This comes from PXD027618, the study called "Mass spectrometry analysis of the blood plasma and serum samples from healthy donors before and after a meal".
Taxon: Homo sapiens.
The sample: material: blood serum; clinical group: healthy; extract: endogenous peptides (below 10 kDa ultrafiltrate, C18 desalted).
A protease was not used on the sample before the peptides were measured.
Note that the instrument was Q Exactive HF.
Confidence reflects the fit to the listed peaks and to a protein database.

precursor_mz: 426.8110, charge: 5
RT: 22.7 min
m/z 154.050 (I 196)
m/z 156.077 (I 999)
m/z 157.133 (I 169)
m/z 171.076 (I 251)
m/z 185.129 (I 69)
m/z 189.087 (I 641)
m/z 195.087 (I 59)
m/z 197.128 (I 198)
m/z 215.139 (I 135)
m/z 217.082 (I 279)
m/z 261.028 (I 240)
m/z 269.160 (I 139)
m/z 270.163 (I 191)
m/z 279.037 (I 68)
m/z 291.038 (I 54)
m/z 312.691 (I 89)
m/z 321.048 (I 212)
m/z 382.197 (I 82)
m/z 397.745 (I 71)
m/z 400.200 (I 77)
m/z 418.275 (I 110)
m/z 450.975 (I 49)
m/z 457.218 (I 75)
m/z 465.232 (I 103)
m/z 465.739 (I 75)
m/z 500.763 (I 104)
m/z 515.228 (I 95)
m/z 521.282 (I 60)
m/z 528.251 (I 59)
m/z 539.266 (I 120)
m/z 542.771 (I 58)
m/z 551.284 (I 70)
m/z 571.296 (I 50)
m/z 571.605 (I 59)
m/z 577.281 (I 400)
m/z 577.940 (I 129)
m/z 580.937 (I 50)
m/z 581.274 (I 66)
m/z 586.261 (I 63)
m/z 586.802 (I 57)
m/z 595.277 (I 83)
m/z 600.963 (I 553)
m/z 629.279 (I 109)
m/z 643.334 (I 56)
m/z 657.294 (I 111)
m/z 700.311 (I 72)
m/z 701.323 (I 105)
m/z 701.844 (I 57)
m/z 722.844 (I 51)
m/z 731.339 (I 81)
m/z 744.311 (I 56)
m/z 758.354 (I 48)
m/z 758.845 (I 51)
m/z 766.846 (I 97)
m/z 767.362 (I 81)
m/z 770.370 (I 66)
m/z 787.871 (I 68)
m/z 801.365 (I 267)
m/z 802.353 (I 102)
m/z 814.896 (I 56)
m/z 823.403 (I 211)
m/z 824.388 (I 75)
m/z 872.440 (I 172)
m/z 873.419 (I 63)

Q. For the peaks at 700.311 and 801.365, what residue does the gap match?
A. Peak-to-peak difference 101.054; matches threonine (T), residue mass 101.048.

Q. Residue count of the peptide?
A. Number of residues: 19.

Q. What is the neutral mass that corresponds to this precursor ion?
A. 2129.019 Da, the result of (m/z minus 1.00728) times 5.

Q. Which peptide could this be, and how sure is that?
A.
1. SELANARDESKKTANDMIH, probability 99%

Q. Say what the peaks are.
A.
| m/z | ion |
|---|---|
| 156.077 | y1 |
| 269.160 | y2 |
| 400.200 | y3 |
| 515.228 | y4 |
| 629.279 | y5 |
| 700.311 | y6 |
| 801.365 | y7 |
| 465.232 | y8²⁺ |
| 382.197 | y10³⁺ |
| 577.281 | y15³⁺ |
| 600.963 | y16³⁺ |
| 217.082 | b2 |
| 539.266 | b15³⁺ |
| 528.251 | b10-H2O²⁺ |
| 189.087 | a2 |
| 157.133 | LA-CO internal |
| 185.129 | LA internal |
| 457.218 | NARD internal |

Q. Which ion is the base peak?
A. The annotation at m/z 156.077 is y1, which stands for the last residue (H), charge 1+.

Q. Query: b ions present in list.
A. b2 and b15.

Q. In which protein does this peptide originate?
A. Moesin (MSN, P26038), residues 527 to 545.